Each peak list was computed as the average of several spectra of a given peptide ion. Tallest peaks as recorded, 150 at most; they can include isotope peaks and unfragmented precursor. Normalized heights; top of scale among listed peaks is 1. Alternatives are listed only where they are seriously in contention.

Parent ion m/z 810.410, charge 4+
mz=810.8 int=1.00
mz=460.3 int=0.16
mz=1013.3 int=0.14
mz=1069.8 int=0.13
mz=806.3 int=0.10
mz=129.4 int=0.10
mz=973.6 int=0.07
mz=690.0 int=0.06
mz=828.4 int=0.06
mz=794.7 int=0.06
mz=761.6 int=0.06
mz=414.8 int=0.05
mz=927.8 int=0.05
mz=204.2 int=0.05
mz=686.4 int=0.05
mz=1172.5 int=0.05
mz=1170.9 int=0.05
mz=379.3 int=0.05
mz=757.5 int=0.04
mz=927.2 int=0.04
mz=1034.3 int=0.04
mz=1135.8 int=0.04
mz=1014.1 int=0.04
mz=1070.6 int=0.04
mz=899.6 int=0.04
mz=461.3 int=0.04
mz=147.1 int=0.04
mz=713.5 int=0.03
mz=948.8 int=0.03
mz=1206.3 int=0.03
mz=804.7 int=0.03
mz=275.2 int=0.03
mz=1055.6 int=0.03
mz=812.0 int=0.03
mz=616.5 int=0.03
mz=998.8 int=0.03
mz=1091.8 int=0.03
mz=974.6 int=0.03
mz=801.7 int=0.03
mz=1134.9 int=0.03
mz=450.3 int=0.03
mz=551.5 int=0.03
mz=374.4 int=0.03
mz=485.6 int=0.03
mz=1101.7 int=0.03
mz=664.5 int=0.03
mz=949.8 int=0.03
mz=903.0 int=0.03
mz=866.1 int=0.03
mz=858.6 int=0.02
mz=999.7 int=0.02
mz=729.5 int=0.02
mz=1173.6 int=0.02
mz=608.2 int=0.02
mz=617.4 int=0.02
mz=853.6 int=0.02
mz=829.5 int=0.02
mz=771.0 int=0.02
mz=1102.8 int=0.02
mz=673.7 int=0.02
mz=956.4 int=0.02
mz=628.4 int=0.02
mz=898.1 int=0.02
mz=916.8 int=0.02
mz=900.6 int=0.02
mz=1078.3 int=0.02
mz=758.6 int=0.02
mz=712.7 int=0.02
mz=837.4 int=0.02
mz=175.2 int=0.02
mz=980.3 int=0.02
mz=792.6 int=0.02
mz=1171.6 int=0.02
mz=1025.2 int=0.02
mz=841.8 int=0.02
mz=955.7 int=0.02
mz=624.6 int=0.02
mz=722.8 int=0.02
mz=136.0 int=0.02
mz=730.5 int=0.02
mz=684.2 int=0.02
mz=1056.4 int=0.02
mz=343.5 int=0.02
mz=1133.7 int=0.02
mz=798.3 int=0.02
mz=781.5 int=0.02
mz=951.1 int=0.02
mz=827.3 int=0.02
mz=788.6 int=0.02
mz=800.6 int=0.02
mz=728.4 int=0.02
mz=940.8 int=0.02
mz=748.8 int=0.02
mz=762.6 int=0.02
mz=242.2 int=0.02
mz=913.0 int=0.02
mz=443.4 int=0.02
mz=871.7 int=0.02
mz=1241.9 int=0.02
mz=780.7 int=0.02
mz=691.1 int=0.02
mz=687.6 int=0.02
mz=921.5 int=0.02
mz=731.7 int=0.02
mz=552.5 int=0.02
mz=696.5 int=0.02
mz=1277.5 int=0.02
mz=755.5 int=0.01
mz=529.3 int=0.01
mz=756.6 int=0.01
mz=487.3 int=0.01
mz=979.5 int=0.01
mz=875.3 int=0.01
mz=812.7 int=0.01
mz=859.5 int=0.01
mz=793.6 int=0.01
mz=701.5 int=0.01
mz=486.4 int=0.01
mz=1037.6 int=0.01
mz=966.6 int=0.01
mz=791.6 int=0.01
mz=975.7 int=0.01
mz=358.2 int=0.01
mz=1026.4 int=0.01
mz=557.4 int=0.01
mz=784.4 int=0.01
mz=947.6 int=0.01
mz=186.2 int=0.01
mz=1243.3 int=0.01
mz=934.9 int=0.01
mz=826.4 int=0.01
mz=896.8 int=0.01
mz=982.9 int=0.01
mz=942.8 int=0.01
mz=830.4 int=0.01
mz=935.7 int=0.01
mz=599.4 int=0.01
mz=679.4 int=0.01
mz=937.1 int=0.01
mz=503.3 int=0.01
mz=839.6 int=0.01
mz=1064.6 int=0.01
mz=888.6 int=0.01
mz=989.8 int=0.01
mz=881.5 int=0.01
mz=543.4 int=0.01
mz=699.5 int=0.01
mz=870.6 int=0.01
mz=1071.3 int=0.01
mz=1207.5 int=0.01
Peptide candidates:
* RSTDPEAAAASDAPRPSSQELKDEILEVAGK - almost certain
Modified residues: none | Formula: C135H224N40O52 | Calculated monoisotopic mass: 3237.6113 Da | Cleavages seen: 20 of 30 | Stretches of unproven order: R1-D4, A10-S11, P14-E20
Peaks accounted for:
147.1 y1
204.2 y2
275.2 y3
374.4 y4
503.3 y5
616.5 y6
729.5 y7
858.6 y8
973.6 y9
1101.7 y10
998.8 y18++
1034.3 y19++
690.0 y19+++
1091.8 y20++
1170.9 y22++
1206.3 y23++
1241.9 y24++
1277.5 y25++
460.3 b4
557.4 b5
686.4 b6
828.4 b8
414.8 b8++
1172.5 b12
1013.3 b20++
1069.8 b21++
1133.7 b22++
794.7 b23+++
186.2 y2-H2O
881.5 b9-H2O
806.3 prec-H2O++++
461.3 b4 13C
829.5 b8 13C
859.5 y8 13C
974.6 y9 13C
1102.8 y10 13C
1173.6 b12 13C

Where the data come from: Material from Zea mays was analysed. Fragmentation technique: HCD. Expect fragment mass errors of up to 0.5 m/z.